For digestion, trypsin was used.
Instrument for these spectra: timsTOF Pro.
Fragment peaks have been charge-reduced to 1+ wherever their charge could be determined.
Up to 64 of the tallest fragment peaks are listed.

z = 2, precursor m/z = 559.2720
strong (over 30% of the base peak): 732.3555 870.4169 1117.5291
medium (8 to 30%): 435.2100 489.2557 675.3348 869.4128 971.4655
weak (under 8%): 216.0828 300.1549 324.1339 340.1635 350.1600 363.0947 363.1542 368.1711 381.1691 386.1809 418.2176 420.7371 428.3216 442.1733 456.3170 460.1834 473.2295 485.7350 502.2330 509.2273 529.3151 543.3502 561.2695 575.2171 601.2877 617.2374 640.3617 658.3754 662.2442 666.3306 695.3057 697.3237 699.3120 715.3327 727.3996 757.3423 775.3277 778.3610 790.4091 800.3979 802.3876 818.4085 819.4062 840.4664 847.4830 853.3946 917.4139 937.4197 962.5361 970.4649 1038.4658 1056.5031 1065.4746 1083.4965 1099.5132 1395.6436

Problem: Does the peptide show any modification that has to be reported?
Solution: No reportable modification.

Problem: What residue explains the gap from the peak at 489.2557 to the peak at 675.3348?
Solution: The observed gap, 186.0791, agrees with the residue mass of tryptophan (W), 186.0793.

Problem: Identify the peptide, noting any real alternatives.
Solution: FTHGWAGWR [99%]

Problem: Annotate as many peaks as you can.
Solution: [(732.3555, "y6"), (1117.5291, "prec"), (675.3348, "y5"), (869.4128, "y7"), (435.2100, "y7(2+)"), (489.2557, "y4"), (386.1809, "b3"), (418.2176, "y3"), (485.7350, "y8(2+)"), (368.1711, "b3-18"), (757.3423, "b7"), (715.3327, "y6-17"), (970.4649, "y8"), (381.1691, "int(HGW)")]